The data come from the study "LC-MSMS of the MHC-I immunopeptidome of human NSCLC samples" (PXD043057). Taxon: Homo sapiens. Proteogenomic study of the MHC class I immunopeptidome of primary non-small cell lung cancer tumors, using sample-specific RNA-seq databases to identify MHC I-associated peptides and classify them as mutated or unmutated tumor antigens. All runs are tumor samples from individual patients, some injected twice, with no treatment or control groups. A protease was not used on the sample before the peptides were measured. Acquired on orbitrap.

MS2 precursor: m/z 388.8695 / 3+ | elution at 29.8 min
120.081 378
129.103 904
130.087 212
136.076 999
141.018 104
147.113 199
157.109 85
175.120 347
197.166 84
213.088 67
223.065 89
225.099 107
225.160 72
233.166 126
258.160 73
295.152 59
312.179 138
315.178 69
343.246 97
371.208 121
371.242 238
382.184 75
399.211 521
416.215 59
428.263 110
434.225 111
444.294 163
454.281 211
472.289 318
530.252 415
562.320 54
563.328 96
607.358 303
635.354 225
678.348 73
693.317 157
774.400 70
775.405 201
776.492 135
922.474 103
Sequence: RTLTYMSHR, near certain, 99%
Theoretical neutral mass: 1163.5870 Da
Precursor mass error: -0.2 ppm
Share of listed intensity explained: 57%
Bonds covered: 7 of 8
From protein: Polycomb protein SUZ12 (SUZ12, Q15022)
Protein's organism: Homo sapiens
Marked peaks:
- 136.076: imm(Y)
- 399.211: y3
- 530.252: y4
- 175.120: y1
- 472.289: b4
- 607.358: a5
- 371.242: b3
- 635.354: b5
- 454.281: b4-18
- 444.294: a4
- 693.317: y5
- 312.179: y2
- 225.099: int(SH)
- 343.246: a3
- 157.109: y1-18
- 382.184: y3-17
- 258.160: b2
- 295.152: y2-17